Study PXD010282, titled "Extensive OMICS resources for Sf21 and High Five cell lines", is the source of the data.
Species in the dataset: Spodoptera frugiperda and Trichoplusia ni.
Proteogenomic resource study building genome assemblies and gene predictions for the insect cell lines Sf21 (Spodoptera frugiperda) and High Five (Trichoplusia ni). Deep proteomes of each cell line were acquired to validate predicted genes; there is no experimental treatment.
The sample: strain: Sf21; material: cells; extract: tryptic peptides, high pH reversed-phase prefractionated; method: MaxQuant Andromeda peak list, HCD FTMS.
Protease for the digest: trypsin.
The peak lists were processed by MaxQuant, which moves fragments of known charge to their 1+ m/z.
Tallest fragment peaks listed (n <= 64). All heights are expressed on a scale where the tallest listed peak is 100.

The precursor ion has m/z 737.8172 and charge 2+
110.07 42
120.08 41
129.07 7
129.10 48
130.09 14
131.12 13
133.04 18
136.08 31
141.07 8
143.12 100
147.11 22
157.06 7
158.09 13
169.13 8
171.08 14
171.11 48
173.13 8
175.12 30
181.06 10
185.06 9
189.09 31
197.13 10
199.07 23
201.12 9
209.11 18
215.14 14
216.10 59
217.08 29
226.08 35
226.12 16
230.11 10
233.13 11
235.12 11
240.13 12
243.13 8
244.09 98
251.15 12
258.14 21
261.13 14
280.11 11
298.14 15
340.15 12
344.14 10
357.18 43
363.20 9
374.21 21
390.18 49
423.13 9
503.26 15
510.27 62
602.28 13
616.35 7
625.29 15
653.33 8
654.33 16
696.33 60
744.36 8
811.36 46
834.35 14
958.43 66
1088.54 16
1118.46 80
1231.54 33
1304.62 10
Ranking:
1) NELC(cam)FDADFTSR [near certain, 99%]
Modified residues: carbamidomethylation on C4
Theoretical neutral mass: 1473.6194 Da
Error: +0.3 ppm
Intensity explained: 50%
Cleavages seen: 9 of 11
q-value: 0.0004
Matched peaks: F immonium = 120.08 | C(cam) immonium = 133.04 | y1-NH3 = 158.09 | TS-H2O internal = 171.08 | y1 = 175.12 | TS internal = 189.09 | EL-CO internal = 215.14 | a2 = 216.10 | b2-H2O = 226.08 | EL internal = 243.13 | b2 = 244.09 | b3-NH3 = 340.15 | b3 = 357.18 | y3 = 363.20 | C(cam)FD internal = 423.13 | y4 = 510.27 | y5 = 625.29 | y6 = 696.33 | y7 = 811.36 | y8 = 958.43 | y9 = 1118.46 | y10 = 1231.54